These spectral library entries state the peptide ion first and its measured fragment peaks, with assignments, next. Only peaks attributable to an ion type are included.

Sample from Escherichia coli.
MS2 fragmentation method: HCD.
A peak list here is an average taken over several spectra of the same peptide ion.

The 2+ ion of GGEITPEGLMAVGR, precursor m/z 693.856
102.055 = 10 = Imm-E; 104.053 = 6 = Imm-M;
115.050 = 10 = b2; 175.119 = 19 = y1;
187.144 = 5 = IT-CO internal; 197.129 = 7 = IT-H2O internal;
199.108 = 5 = TP internal; 215.139 = 13 = IT internal;
216.098 = 6 = a3; 227.102 = 5 = PE internal;
228.134 = 4 = AVG internal; 232.141 = 6 = y2;
243.134 = 4 = EI internal; 244.093 = 30 = b3;
329.182 = 8 = a4; 357.177 = 6 = b4;
402.244 = 4 = y4; 430.230 = 5 = a5;
440.212 = 5 = b5-H2O; 458.226 = 14 = b5;
465.245 = 13 = y9²⁺; 515.770 = 5 = y10²⁺;
533.288 = 6 = y5; 703.393 = 13 = y7;
832.439 = 6 = y8; 929.487 = 100 = y9;
1030.533 = 27 = y10
Certainty: firm

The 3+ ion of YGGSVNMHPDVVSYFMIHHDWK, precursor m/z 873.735
110.072 = 27 = Imm-H; 120.081 = 36 = Imm-F;
129.102 = 28 = y1-H2O; 130.086 = 11 = y1-NH3;
136.076 = 100 = Imm-Y; 147.113 = 25 = y1;
159.091 = 8 = Imm-W; 193.097 = 9 = a2;
213.086 = 6 = PD internal; 221.092 = 18 = b2;
278.113 = 7 = b3; 312.155 = 8 = PDV internal;
316.166 = 6 = y2-NH3; 333.192 = 37 = y2;
347.135 = 8 = b4-H2O; 365.144 = 9 = b4;
390.152 = 6 = HHD internal; 448.220 = 8 = y3;
585.276 = 19 = y4; 722.335 = 22 = y5;
818.362 = 7 = a8; 835.421 = 13 = y6;
846.351 = 17 = b8; 887.423 = 16 = y14²⁺;
946.949 = 6 = y15-H2O²⁺; 955.954 = 7 = y15²⁺;
966.459 = 18 = y7; 1078.495 = 11 = y17²⁺;
1113.526 = 15 = y8; 1144.010 = 13 = b20²⁺;
1157.512 = 8 = b11; 1228.570 = 13 = y21²⁺;
1276.585 = 7 = y9; 1325.593 = 5 = b13-H2O;
1363.621 = 14 = y10; 1773.847 = 8 = y14
Certainty: firm

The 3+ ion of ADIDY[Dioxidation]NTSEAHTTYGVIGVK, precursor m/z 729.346
159.077 = 52 = a2; 187.072 = 100 = b2;
229.155 = 25 = y2-NH3; 272.160 = 21 = a3;
300.155 = 66 = b3; 303.203 = 50 = y3;
344.146 = 35 = DID internal; 397.174 = 15 = b4-H2O;
415.182 = 63 = b4; 416.286 = 27 = y4;
681.359 = 30 = y13²⁺; 731.882 = 27 = y14²⁺;
735.447 = 24 = y7; 780.388 = 15 = y15-NH3²⁺;
788.902 = 35 = y15²⁺; 819.457 = 18 = y8-NH3;
836.491 = 42 = y8; 920.508 = 18 = y9-NH3;
937.538 = 45 = y9; 1074.602 = 34 = y10;
1145.636 = 22 = y11
Certainty: firm